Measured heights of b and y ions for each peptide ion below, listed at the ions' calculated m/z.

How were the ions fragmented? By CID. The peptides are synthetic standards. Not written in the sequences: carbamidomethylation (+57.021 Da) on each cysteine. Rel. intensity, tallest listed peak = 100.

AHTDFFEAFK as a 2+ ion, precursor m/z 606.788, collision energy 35
1004.472(100) [y8+]
209.103(37) [b2+]
571.269(30) [y9++]
903.425(26) [y7+]
788.398(10) [y6+]
365.218(8) [y3+]
1066.463(8) [b9+]
310.151(8) [b3+]
919.394(7) [b8+]
848.357(7) [b7+]
641.329(5) [y5+]
425.178(5) [b4+]
572.246(4) [b5+]
294.181(3) [y2+]
719.315(2) [b6+]
494.261(2) [y4+]
460.201(1) [b8++]
533.735(1) [b9++]
360.161(1) [b6++]
394.703(1) [y6++]
1141.531(1) [y9+]
321.168(1) [y5++]
452.216(1) [y7++]

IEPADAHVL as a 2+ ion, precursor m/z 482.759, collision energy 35
361.695(100) [y7++]
722.383(98) [y7+]
243.134(46) [b2+]
417.211(3) [b8++]
439.266(3) [y4+]
426.217(2) [y8++]
554.293(2) [y5+]
526.251(1) [b5+]
625.330(1) [y6+]
833.415(1) [b8+]
368.229(1) [y3+]
411.224(1) [b4+]
231.170(1) [y2+]
597.288(1) [b6+]
851.426(1) [y8+]
734.347(1) [b7+]
340.187(1) [b3+]
367.677(1) [b7++]
313.169(1) [y6++]
220.137(1) [y4++]

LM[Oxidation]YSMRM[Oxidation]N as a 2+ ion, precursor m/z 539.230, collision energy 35
817.333(100) [y6+]
654.270(30) [y5+]
261.127(29) [b2+]
511.222(19) [b4+]
482.688(15) [y7++]
473.203(15) [b7++]
424.190(13) [b3+]
436.197(11) [y3+]
567.238(10) [y4+]
798.364(4) [b6+]
642.263(4) [b5+]
280.096(3) [y2+]
409.170(3) [y6++]
284.123(2) [y4++]
964.369(2) [y7+]
945.399(2) [b7+]

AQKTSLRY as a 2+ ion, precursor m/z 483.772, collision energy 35
639.346(100) [y5+]
767.441(72) [y6+]
384.224(71) [y6++]
393.235(31) [b7++]
200.103(29) [b2+]
538.298(28) [y4+]
429.246(11) [b4+]
328.198(10) [b3+]
451.266(8) [y3+]
448.253(6) [y7++]
338.182(5) [y2+]
182.081(3) [y1+]
785.463(3) [b7+]
629.362(2) [b6+]
516.278(1) [b5+]
215.126(1) [b4++]
320.177(1) [y5++]
315.184(1) [b6++]
895.500(1) [y7+]

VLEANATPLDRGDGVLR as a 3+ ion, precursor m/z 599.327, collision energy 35
792.410(100) [y15++]
727.889(38) [y14++]
549.307(35) [y10++]
692.371(29) [y13++]
635.349(20) [y12++]
444.238(17) [y8++]
444.293(17) [y4+]
590.820(13) [b11++]
213.160(8) [b2+]
848.952(6) [y16++]
699.367(4) [b7+]
342.202(4) [b3+]
413.239(4) [b4+]
527.282(3) [b5+]
386.725(3) [y7++]
754.889(2) [b15++]
559.320(2) [y5+]
616.341(2) [y6+]
772.442(1) [y7+]
909.504(1) [b9+]
387.271(1) [y3+]
705.355(1) [b14++]
619.330(1) [b12++]
796.420(1) [b8+]
1024.531(1) [b10+]
599.831(1) [y11++]
811.431(1) [b16++]
175.119(1) [y1+]
288.203(1) [y2+]
887.469(1) [y8+]
280.164(1) [y5++]
1454.771(1) [y14+]
1097.606(1) [y10+]
1000.553(1) [y9+]
194.139(1) [y3++]

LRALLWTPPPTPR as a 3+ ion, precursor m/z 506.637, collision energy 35
332.692(100) [y6++]
854.525(37) [b7+]
427.766(31) [b7++]
664.378(21) [y6+]
567.325(19) [y5+]
567.398(19) [b5+]
383.216(11) [y7++]
476.256(7) [y8++]
476.292(7) [b8++]
470.272(7) [y4+]
753.477(6) [b6+]
341.230(5) [b3+]
377.242(3) [b6++]
284.166(3) [y5++]
284.202(3) [b5++]
272.172(2) [y2+]
765.425(2) [y7+]
624.859(2) [y11++]
702.909(2) [y12++]
175.119(1) [y1+]
524.819(1) [b9++]
589.340(1) [y10++]
672.395(1) [b12++]
623.869(1) [b11++]
187.113(1) [y3++]
227.660(1) [b4++]
270.192(1) [b2+]
171.118(1) [b3++]
373.219(1) [y3+]
1177.673(1) [y10+]

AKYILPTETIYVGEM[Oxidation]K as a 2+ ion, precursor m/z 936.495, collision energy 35
1283.619(100) [y11+]
589.371(25) [b5+]
1396.703(21) [y12+]
1392.777(8) [b12+]
476.287(7) [b4+]
1509.787(7) [y13+]
1672.850(6) [y14+]
742.344(6) [y6+]
480.212(4) [y4+]
1130.646(4) [b10+]
916.514(4) [b8+]
956.476(4) [y8+]
1578.841(3) [b14+]
1293.709(3) [b11+]
1186.566(3) [y10+]
363.203(2) [b3+]
579.281(2) [y5+]
855.428(2) [y7+]
900.976(2) [y15++]
698.855(2) [y12++]
642.313(2) [y11++]
1085.518(2) [y9+]
836.929(2) [y14++]
787.471(1) [b7+]
863.442(1) [b15++]
1017.562(1) [b9+]
686.424(1) [b6+]
1449.799(1) [b13+]
294.148(1) [y2+]
647.358(1) [b11++]
789.924(1) [b14++]
1725.877(1) [b15+]
423.191(1) [y3+]
755.397(1) [y13++]
725.403(1) [b13++]
509.284(1) [b9++]
543.263(1) [y9++]
1800.945(1) [y15+]

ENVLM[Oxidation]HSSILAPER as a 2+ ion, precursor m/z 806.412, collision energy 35
1009.543(100) [y9+]
401.214(82) [y3+]
741.890(66) [y13++]
1211.609(57) [b11+]
785.452(54) [y7+]
472.251(53) [y4+]
872.484(51) [y8+]
585.336(40) [y5+]
1156.578(33) [y10+]
1140.572(29) [b10+]
740.340(26) [b6+]
684.869(25) [y12++]
635.335(22) [y11++]
719.356(14) [b13++]
698.420(14) [y6+]
1027.488(13) [b9+]
827.372(12) [b7+]
578.793(12) [y10++]
603.281(11) [b5+]
914.404(11) [b8+]
343.161(11) [b3+]
1269.662(10) [y11+]
505.275(5) [y9++]
606.308(5) [b11++]
456.245(5) [b4+]
514.247(4) [b9++]
1437.704(4) [b13+]
244.093(2) [b2+]
304.162(1) [y2+]
1482.773(1) [y13+]
414.189(1) [b7++]
1368.730(1) [y12+]
393.229(1) [y7++]

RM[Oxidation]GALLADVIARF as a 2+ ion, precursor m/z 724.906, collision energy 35
605.377(100) [y5+]
844.435(49) [b8+]
642.366(10) [b12++]
943.503(7) [b9+]
1145.668(6) [y11+]
1292.703(4) [y12+]
791.441(4) [y7+]
1056.587(3) [b10+]
904.525(3) [y8+]
658.370(2) [b6+]
1017.609(2) [y9+]
1127.624(2) [b11+]
472.255(2) [b9++]
506.309(2) [y4+]
422.721(1) [b8++]
545.286(1) [b5+]
393.224(1) [y3+]
1088.646(1) [y10+]
729.408(1) [b7+]
564.316(1) [b11++]
528.797(1) [b10++]
322.187(1) [y2+]
573.338(1) [y11++]
304.144(1) [b2+]
646.855(1) [y12++]
432.202(1) [b4+]
329.689(1) [b6++]
509.308(1) [y9++]
365.207(1) [b7++]
361.165(1) [b3+]
1283.725(1) [b12+]
396.224(1) [y7++]
720.404(1) [y6+]

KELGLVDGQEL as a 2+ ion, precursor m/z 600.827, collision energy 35
640.403(100) [b6+]
535.280(97) [b10++]
541.334(87) [b5+]
660.320(56) [y6+]
561.251(46) [y5+]
940.510(43) [b9+]
755.430(32) [b7+]
371.229(19) [b3+]
1069.552(18) [b10+]
830.425(16) [y8+]
943.509(10) [y9+]
261.145(10) [y2+]
428.250(9) [b4+]
446.225(8) [y4+]
812.451(8) [b8+]
258.145(5) [b2+]
773.404(4) [y7+]
389.203(2) [y3+]
271.171(1) [b5++]
406.729(1) [b8++]
1072.552(1) [y10+]
378.219(1) [b7++]

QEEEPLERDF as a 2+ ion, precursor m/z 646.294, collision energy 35
776.394(100) [y6+]
437.214(20) [y3+]
566.257(18) [y4+]
388.701(12) [y6++]
1034.479(10) [y8+]
905.436(10) [y7+]
582.264(9) [y9++]
516.194(7) [b4+]
563.754(6) [b9++]
679.341(4) [y5+]
340.174(4) [y5++]
258.108(3) [b2+]
453.222(3) [y7++]
387.151(3) [b3+]
517.743(2) [y8++]
506.241(2) [b8++]
281.113(2) [y2+]
855.373(2) [b7+]
726.330(1) [b6+]
1011.474(1) [b8+]
1163.521(1) [y9+]
1126.501(1) [b9+]

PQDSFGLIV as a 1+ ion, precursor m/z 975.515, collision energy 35
858.436(100) [b8+]
745.352(47) [b7+]
341.146(29) [b3+]
575.246(8) [b5+]
428.178(7) [b4+]
632.267(5) [b6+]
750.403(1) [y7+]
635.376(1) [y6+]
548.344(1) [y5+]
878.462(1) [y8+]
401.276(1) [y4+]
344.254(1) [y3+]